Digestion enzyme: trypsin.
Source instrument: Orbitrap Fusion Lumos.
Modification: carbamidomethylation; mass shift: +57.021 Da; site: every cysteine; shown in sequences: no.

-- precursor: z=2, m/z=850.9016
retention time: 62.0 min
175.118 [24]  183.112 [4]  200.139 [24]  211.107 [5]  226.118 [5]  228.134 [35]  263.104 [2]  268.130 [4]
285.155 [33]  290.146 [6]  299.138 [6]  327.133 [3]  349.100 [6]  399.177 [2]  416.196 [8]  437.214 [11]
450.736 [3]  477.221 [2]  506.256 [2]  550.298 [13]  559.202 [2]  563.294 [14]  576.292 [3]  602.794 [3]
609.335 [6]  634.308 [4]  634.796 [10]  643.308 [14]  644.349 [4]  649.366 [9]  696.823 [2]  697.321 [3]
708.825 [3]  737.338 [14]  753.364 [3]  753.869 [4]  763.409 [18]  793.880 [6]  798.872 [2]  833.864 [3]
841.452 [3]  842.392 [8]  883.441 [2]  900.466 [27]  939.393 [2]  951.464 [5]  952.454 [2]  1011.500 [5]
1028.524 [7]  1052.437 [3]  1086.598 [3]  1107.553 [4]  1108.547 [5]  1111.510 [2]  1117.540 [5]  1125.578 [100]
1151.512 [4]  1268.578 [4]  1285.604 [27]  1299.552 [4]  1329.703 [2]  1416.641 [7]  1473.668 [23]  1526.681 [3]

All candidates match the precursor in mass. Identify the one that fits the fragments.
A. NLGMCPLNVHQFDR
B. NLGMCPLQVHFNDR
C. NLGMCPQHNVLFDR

Option C.

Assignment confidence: 99%
Annotated peaks: 175.118 [y1], 290.146 [y2], 437.214 [y3], 550.298 [y4], 649.366 [y5], 763.409 [y6], 900.466 [y7], 450.736 [y7^2], 1028.524 [y8], 1125.578 [y9], 563.294 [y9^2], 1285.604 [y10], 643.308 [y10^2], 1416.641 [y11], 708.825 [y11^2], 1473.668 [y12], 737.338 [y12^2], 793.880 [y13^2], 228.134 [b2], 285.155 [b3], 416.196 [b4], 1052.437 [b9], 1151.512 [b10], 1526.681 [b13], 883.441 [y7-NH3], 1011.500 [y8-NH3], 506.256 [y8-NH3^2], 1108.547 [y9-NH3], 1268.578 [y10-NH3], 634.308 [y10-H2O^2], 634.796 [y10-NH3^2], 211.107 [b2-NH3], 268.130 [b3-NH3], 559.202 [b5-NH3], 697.321 [b12-H2O^2], 200.139 [a2], 842.392 [precursor-NH3^2], 226.118 [int PQ], 263.104 [int FD], 349.100 [int GMC], 477.221 [int PQHN]